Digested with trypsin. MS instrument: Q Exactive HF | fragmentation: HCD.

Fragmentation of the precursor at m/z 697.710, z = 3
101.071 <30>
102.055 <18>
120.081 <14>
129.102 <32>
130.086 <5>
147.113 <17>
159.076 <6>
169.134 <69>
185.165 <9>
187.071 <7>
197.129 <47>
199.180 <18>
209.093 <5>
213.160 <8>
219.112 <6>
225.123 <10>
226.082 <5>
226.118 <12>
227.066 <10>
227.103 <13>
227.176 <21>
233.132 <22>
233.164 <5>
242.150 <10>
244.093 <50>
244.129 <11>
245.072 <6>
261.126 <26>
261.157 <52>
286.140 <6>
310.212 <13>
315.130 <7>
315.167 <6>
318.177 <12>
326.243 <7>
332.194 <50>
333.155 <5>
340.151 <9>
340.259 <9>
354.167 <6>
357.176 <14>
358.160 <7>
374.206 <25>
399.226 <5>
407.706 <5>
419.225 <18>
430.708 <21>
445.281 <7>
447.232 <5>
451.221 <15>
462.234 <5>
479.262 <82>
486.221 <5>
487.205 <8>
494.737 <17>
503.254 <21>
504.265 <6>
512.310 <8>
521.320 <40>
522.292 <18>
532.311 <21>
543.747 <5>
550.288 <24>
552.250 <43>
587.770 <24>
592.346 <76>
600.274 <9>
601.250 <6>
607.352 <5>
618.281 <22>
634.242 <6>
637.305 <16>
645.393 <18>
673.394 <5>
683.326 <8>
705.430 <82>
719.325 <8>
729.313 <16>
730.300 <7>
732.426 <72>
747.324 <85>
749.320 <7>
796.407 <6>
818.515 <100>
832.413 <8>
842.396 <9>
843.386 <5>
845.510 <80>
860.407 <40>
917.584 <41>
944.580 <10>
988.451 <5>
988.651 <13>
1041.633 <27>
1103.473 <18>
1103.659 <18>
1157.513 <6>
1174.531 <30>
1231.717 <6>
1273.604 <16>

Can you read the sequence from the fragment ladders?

Precursor: m/z 697.710; charge: 3+; neutral mass: 2090.108 Da.

y ions read from the C-terminal end; the starting point is water plus a proton (19.018):
y1 147.113: +128.095 = K
y2 261.157: +114.044 = N
y3 332.194: +71.037 = A
y4 479.262: +147.068 = F
y5 592.346: +113.084 = L/I
y6 705.430: +113.084 = L/I
y7 818.515: +113.085 = L/I
y8 917.584: +99.069 = V
y ion 1231.717: +314.133 = a gap that fits Q + W (order open)
Spacing between the final y ion and MH+: 859.40 = a gap, not read here

With a proton (1.007) as the starting point, the b ladder from the N-terminus reads:
b2 261.126: +260.119 = a gap that fits L/I + M(+15.99), or P + Y (order open)
b4 503.254: +242.128 = a gap that fits E + L/I, or K + N (order open)
b5 618.281: +115.027 = D
b6 747.324: +129.043 = E
b7 860.407: +113.083 = L/I
b ion 1174.531: +314.124 = a gap that fits Q + W (order open)
b ion 1273.604: +99.073 = V

Reading, N- to C-terminus: <260.119><242.128>DEL<314.124>VLLLFANK (unresolved stretches are given as masses). L = Leu or Ile.

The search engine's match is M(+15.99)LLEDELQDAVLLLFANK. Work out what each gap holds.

M(+15.99)L weighs 260.119, for the gap of 260.119.
LE weighs 242.127, for the gap of 242.128.
QDA weighs 314.123, for the gap of 314.124.
Whole peptide: calculated 2090.097 Da, measured 2090.108.

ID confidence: very strong
Matched peaks:
101.07 → immonium Q
102.06 → immonium E
120.08 → immonium F
129.10 → y1-H2O
130.09 → y1-NH3
147.11 → y1
159.08 → internal-DA-CO
185.17 → internal-VL-CO
187.07 → internal-DA
197.13 → b2-CH4SO
199.18 → internal-LL-CO
213.16 → internal-VL
219.11 → internal-FA
227.18 → internal-LL
233.13 → a2
242.15 → internal-LQ
244.09 → internal-QD
244.13 → y2-NH3
261.13 → b2
261.16 → y2
286.14 → internal-DAV
310.21 → b3-CH4SO
315.13 → internal-QDA
315.17 → y3-NH3
326.24 → internal-VLL
332.19 → y3
333.16 → internal-FAN
340.15 → internal-LED-H2O
340.26 → internal-LLL
357.18 → internal-LQD
358.16 → internal-LED
399.23 → internal-DAVL
445.28 → internal-LLFA
462.23 → y4-NH3
479.26 → y4
486.22 → internal-DELQ
487.21 → internal-LEDE
503.25 → b4
592.35 → y5
600.27 → b5-H2O
607.35 → y11-H2O++
618.28 → b5
683.33 → b6-CH4SO
705.43 → y6
719.33 → a6
729.31 → b6-H2O
747.32 → b6
796.41 → b7-CH4SO
818.52 → y7
832.41 → a7
842.40 → b7-H2O
860.41 → b7
917.58 → y8
1157.51 → b10-NH3
1174.53 → b10
1231.72 → y11
1273.60 → b11